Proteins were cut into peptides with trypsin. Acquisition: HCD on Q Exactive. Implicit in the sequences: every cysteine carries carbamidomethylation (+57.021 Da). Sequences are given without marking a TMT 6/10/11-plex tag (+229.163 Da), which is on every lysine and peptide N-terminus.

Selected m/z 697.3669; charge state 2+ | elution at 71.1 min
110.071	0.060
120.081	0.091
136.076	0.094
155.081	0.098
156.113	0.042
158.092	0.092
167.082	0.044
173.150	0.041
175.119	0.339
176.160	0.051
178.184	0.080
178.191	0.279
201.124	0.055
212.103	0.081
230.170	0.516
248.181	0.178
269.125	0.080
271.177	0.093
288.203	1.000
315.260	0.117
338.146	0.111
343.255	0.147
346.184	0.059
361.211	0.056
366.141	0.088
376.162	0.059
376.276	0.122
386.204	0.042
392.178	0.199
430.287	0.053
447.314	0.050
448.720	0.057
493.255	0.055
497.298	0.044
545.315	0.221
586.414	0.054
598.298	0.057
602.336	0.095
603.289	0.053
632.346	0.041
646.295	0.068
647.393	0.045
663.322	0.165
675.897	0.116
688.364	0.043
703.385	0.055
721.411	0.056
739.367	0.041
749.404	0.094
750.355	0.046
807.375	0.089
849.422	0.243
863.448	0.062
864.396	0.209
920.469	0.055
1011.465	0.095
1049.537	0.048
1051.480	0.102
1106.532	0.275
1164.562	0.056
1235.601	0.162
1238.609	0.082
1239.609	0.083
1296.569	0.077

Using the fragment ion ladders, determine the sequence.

Precursor neutral mass is 1392.719 Da (m/z 697.3669, charge state 2+).

y-ion ladder, read starting at the C-terminus, from H2O plus a proton (19.018):
y1 175.119: +156.101 = R
y2 288.203: +113.084 = L/I
y(n) 849.422: +561.219 = an unread stretch
y(n) 1051.480: +202.058 = possibly A + M, or D + S (order not shown)
Taking the last y ion from MH+ leaves 342.25 = L/I with the terminal +229.16

b series | from N-terminus | start H+ (1.007):
b1 343.255: +342.248 = L/I with the terminal +229.16
b2 430.287: +87.032 = S
b3 545.315: +115.028 = D
b4 602.336: +57.021 = G
b5 749.404: +147.068 = F
b6 863.448: +114.044 = N
b7 920.469: +57.021 = G
b(n) 1106.532: +186.063 = possibly W, or A + D, or E + G (order not shown)
From the last b ion to the whole peptide (MH+, less water): 269.18 = possibly L/I + R (order not shown)

From these steps alone: LSDGFNG{186.063}LR. Any L could be I.

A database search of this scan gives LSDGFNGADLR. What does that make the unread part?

186.063 Da is AD, whose residues add up to 186.064.
Whole peptide: calculated 1392.720 Da, measured 1392.719.

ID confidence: 0.99
Marked peaks: 120.08 = imm. F, 158.09 = y1-NH3, 175.12 = y1, 230.17 = cleaved tag, 271.18 = y2-NH3, 288.20 = y2, 315.26 = a1, 343.26 = b1, 376.16 = GFNG internal, 386.20 = y3-NH3, 430.29 = b2, 545.32 = b3, 602.34 = b4, 688.36 = p-H2O^2, 721.41 = a5, 749.40 = b5, 849.42 = y8, 863.45 = b6, 920.47 = b7, 1051.48 = y10, 1106.53 = b9